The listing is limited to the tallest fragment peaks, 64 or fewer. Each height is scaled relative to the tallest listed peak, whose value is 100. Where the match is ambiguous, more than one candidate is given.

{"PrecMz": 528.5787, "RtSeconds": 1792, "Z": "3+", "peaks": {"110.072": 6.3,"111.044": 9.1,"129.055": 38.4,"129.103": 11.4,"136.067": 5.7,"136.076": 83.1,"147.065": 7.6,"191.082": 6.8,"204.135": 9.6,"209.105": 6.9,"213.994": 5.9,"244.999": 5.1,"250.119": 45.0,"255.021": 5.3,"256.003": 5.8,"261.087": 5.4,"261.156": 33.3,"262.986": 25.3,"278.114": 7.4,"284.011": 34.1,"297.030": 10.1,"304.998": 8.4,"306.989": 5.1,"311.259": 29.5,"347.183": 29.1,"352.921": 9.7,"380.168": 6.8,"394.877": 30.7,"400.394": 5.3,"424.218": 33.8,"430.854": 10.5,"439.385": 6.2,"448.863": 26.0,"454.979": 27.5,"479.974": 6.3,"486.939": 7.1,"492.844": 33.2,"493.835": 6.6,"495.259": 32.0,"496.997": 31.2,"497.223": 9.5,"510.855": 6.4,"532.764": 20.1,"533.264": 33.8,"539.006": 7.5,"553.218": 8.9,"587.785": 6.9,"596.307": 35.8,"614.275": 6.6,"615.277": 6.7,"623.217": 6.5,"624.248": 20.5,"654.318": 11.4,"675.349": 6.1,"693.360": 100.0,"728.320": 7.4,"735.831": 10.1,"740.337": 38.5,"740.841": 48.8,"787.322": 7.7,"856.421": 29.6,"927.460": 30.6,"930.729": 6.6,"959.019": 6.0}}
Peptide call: NYNQHAYPTAYGGK
Confidence in the match: 99%
Formula: C71H98N20O22
Theoretical neutral mass: 1582.7165 Da
Mass error: -1.4 ppm
Matched intensity: 46%
From protein: Dermokine (DMKN, Q6E0U4)
Location: 432-445
Taxon: Homo sapiens
Order not shown by the fragments: N1-Y2, N3-Q4, G13-K14
Fragment assignments: {"immonium H": 110.07, "y(1)-H2O": 129.10, "immonium Y": 136.08, "y(2)": 204.14, "internal HA": 209.11, "a(2)": 250.12, "b(2)-NH3": 261.09, "y(3)": 261.16, "b(2)": 278.11, "y(7)(2+)": 347.18, "internal NQH": 380.17, "y(4)": 424.22, "y(5)": 495.26, "y(10)(2+)": 532.76, "y(11)-H2O(2+)": 587.79, "y(6)": 596.31, "y(7)-H2O": 675.35, "y(7)": 693.36, "b(6)": 728.32, "y(8)": 856.42, "y(9)": 927.46}

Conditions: This one is from Homo sapiens. Precursor fragmentation: HCD.